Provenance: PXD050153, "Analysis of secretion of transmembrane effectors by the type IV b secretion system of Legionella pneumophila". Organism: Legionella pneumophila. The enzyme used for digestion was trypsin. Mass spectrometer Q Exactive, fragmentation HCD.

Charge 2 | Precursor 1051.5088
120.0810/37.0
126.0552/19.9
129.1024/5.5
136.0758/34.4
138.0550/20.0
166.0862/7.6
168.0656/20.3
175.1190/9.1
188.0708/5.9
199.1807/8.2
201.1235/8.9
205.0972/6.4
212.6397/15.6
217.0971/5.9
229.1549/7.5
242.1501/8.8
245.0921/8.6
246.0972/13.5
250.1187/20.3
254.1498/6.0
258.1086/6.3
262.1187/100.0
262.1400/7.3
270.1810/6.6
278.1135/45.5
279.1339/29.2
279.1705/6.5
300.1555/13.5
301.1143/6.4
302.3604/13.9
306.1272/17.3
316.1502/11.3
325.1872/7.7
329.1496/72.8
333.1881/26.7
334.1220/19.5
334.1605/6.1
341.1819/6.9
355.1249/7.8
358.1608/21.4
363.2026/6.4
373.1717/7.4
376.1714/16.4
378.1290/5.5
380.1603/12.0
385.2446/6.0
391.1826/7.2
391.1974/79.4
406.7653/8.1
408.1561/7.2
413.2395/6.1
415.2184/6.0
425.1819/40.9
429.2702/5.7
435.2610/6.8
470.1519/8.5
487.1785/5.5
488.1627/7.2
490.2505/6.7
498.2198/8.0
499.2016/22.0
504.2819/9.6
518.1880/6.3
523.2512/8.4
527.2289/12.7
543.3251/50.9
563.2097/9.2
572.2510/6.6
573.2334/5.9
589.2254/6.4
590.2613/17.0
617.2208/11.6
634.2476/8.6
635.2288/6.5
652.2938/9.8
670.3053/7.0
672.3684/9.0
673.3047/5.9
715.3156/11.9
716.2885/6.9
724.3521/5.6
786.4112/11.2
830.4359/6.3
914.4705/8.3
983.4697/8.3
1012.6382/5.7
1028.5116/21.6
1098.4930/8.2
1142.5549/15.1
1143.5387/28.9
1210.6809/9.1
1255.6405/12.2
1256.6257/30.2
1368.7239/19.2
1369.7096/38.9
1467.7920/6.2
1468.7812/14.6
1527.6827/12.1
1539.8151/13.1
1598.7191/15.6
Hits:
- FDDNAAVLLN(deam)NQNEPIGTR (confidence 0.95)
Modifications: deamidation on N10
Elemental formula: C89H140N26O33
Mass error: -2.2 ppm
Intensity explained: 25%
Taxon: Legionella pneumophila
Measured neutral mass: 2101.003 Da
Order not shown by the fragments: F1-D3, N4-A5, P15-I16, G17-T18
Ion assignments:
- y1 +R, 175.1190
- y3 +GT, 333.1881
- y5 +PI, 543.3251
- y6 +E, 672.3684
- y7 +N, 786.4112
- y8 +Q, 914.4705
- y9 +N, 1028.5116
- y10 +N(deam), 1143.5387
- y11 +L, 1256.6257
- y12 +L, 1369.7096
- y13 +V, 1468.7812
- y14 +A, 1539.8151
- b3 +FDD, 378.1290
- b5 +NA, 563.2097
- b6 +A, 634.2476
- b2-H2O, 245.0921
- b6-NH3, 617.2208
- b7-NH3, 716.2885
- int AAV, 242.1501
- int DNA, 301.1143
- immonium F, 120.0810